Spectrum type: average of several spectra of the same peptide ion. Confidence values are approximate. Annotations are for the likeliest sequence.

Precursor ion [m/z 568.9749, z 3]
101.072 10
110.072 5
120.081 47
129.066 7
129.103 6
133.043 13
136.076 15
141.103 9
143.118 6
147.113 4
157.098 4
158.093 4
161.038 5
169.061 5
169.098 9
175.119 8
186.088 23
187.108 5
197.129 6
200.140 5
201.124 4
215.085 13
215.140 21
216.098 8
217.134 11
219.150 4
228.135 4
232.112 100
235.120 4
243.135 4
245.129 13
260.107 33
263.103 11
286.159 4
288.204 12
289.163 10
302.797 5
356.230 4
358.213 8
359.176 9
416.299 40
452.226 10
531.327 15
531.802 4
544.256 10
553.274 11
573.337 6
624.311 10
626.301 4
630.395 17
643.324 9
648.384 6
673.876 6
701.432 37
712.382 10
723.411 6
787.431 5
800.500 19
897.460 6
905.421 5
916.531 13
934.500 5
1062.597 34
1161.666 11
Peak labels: 101.072 imm(Q), 120.081 imm(F), 129.103 y1-H2O, 133.043 a1, 147.113 y1, 157.098 internal VG, 158.093 internal GQ-CO, 186.088 internal GQ, 200.140 y3-NH3 2+, 228.135 internal QV, 232.112 a2, 260.107 b2, 263.103 internal FD, 359.176 b3, 416.299 y3, 531.327 y4, 531.802 y9 2+, 544.256 b5, 626.301 b6-NH3, 630.395 y5, 643.324 b6, 673.876 y12 2+, 701.432 y6, 723.411 y13 2+, 800.500 y7, 905.421 b8, 1062.597 y9, 1161.666 y10
Proposed sequence: C(cam)VVGQVFDVAVDLRK
Est. probability: 99%
PTMs: carbamidomethylation on C1 | Intensity explained: 63% | Backbone bonds with an ion: 10 of 14 | Order not fixed by the main ion series: C1-V2, G4-Q5, F7-D8, L13-R14

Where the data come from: This one is from Escherichia coli. The fragments were produced by HCD.